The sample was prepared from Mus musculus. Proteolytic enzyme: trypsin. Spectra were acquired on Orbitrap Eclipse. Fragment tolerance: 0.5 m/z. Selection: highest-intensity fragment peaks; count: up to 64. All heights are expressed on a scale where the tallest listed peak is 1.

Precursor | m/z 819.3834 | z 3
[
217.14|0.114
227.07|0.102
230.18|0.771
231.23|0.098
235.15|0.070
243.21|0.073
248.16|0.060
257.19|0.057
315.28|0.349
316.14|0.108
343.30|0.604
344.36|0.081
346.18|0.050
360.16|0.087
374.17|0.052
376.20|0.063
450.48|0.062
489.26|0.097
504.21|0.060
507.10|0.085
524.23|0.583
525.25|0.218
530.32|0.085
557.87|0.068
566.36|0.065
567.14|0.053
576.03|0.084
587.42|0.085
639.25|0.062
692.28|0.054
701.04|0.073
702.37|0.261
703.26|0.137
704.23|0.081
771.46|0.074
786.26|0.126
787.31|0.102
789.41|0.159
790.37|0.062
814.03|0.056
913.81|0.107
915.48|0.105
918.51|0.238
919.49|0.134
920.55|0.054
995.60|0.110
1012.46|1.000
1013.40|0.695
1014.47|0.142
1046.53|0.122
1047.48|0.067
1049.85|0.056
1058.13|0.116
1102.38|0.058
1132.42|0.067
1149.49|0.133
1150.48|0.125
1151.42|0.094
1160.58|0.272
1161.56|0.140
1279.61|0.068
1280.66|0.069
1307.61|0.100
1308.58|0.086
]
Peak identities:
- y(8), 1012.46
- y(8) isotope, 1013.40
- b(1), 343.30
- y(4), 524.23
- a(1), 315.28
- b(8), 1160.58
- b(4), 702.37
- b(6), 918.51
- y(4) isotope, 525.25
- b(5), 789.41
- b(8) isotope, 1161.56
- b(4) isotope, 703.26
- b(6) isotope, 919.49
- y(9), 1149.49
- y(6), 786.26
- b(7), 1046.53
- b(15)^2, 995.60
- y(7), 915.48
- b(9), 1307.61
- b(9) isotope, 1308.58
- b(3), 587.42
- b(7) isotope, 1047.48
- y(9)-18^2, 566.36
- b(5) isotope, 790.37
- y(5), 639.25
Peptide call: (tmt)-IPFDSEQNFHPEFDGYER
Certainty: 99%
Lower-ranked matches: none in contention
Mods: a TMT 6/10/11-plex tag on the N-terminus | Calculated monoisotopic mass: 2455.1283 Da | Intensity explained: 61% | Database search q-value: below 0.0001 | Protein match: Protein-glucosylgalactosylhydroxylysine glucosidase (Pgghg, Q8BP56) | Position in protein: 475-492 | Observed mass: 2455.128 Da | Order not shown by the fragments: P2-F3, Y16-R18